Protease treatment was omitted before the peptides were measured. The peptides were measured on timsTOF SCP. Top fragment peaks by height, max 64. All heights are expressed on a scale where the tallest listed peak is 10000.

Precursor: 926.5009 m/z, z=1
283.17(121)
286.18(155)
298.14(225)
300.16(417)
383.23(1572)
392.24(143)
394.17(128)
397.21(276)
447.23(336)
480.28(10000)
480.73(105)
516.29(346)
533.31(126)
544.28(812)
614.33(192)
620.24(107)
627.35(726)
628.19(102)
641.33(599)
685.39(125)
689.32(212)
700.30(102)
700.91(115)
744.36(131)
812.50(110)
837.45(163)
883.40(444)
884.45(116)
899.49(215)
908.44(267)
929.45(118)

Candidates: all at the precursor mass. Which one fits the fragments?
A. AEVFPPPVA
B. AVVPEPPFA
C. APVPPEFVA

Option A: AEVFPPPVA.

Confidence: 99%
Identified fragments: 286.18: y3 | 383.23: y4 | 480.28: y5 | 627.35: y6 | 300.16: b3 | 447.23: b4 | 544.28: b5 | 641.33: b6 | 837.45: b8 | 516.29: a5